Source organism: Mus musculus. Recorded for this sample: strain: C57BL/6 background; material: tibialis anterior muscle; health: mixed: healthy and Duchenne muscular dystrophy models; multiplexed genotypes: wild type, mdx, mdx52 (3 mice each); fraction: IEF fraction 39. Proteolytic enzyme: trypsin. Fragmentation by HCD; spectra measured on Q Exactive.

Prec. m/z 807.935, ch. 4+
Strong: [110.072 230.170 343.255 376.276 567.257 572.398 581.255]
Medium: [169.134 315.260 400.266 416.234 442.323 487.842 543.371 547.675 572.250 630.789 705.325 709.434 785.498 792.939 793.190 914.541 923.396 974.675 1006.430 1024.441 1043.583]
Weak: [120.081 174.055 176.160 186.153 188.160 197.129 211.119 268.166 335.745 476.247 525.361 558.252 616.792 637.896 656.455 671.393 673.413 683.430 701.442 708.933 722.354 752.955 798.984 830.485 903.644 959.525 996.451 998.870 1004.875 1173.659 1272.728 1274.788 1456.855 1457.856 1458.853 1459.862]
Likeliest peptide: [TMT6plex]-ADSSDW[Dioxidation]THVLQDPVAAGAGDAGLK[TMT6plex]K[TMT6plex] (90%)
Mods: a TMT 6/10/11-plex tag on the N-terminus, dioxidation on W6, a TMT 6/10/11-plex tag on K24 and a TMT 6/10/11-plex tag on K25; Molecular formula: C132[13C]12H229N34[15N]3O46; Calculated monoisotopic mass: 3227.7031 Da; Protein match: Junctional sarcoplasmic reticulum protein 1 (Jsrp1, Q3MI48); Protein positions: 45-69; Observed mass: 3227.711 Da; Order not fixed by the main ion series: A1-D2, S3-D5, L10-V14, G17-D20, G22-K24
Labelled peaks: 230.170 = cleaved tag | 110.072 = Imm-H | 376.276 = y1 | 581.255 = b8++ | 487.842 = y5++ | 1024.441 = b7 | 630.789 = b9++ | 572.250 = b8-H2O++ | 416.234 = b2 | 923.396 = b6 | 705.325 = b5 | 974.675 = y5 | 1006.430 = b7-H2O | 709.434 = y11++ M+1 | 708.933 = y11++ | 673.413 = y10++ | 268.166 = int(PVA) | 637.896 = y9++ | 1274.788 = y9 | 903.644 = y4 | 996.451 = a7